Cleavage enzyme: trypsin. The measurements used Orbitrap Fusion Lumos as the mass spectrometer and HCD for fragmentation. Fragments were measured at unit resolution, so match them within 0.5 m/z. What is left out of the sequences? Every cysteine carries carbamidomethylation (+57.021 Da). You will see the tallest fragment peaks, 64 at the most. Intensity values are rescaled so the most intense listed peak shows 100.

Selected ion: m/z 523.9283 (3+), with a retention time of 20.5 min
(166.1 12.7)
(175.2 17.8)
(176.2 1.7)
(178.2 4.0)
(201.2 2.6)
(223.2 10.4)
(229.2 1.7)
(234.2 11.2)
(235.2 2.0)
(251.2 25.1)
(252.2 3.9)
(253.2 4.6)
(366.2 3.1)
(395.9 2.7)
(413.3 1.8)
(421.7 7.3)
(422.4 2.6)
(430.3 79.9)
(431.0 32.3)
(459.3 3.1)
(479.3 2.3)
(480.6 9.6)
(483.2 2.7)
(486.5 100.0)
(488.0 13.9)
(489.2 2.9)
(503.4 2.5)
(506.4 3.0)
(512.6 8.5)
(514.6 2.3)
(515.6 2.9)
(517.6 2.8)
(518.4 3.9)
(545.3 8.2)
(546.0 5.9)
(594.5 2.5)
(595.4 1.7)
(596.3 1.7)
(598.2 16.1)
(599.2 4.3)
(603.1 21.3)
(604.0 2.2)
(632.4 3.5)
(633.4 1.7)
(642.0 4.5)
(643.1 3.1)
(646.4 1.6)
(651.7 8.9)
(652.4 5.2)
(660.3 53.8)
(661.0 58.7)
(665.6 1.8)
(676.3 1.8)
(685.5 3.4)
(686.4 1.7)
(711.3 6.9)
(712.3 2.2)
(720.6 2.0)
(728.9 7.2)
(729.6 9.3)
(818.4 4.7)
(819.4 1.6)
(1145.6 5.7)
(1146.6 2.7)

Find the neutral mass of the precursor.
From (m/z − 1.00728) × 3 we get 1568.763 Da.

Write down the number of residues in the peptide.
The peptide is 13 residues long.

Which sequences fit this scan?
#1 LHDDDDARESLKR [0.99]

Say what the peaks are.
| m/z | ion |
|---|---|
| 175.2 | y(1)+ |
| 503.4 | y(4)+ |
| 632.4 | y(5)+ |
| 430.3 | y(7)++ |
| 488.0 | y(8)++ |
| 545.3 | y(9)++ |
| 603.1 | y(10)++ |
| 660.3 | y(11)++ |
| 728.9 | y(12)++ |
| 486.5 | y(12)+++ |
| 251.2 | b(2)+ |
| 366.2 | b(3)+ |
| 711.3 | b(6)+ |
| 234.2 | b(2)-NH3+ |
| 223.2 | a(2)+ |
| 480.6 | y(12)-H2O+++ or y(12)-NH3+++ |
| 651.7 | y(11)-H2O++ or y(11)-NH3++ |
| 633.4 | y(5)+ M+1 |
| 712.3 | b(6)+ M+1 |

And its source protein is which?
Uncharacterized protein (Tb11.39.0010, Q386X1), residues 441 to 453; it is shared, with other genes numbering 2.

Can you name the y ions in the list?
y1, y4, y5, y7, y8, y9, y10, y11 and y12.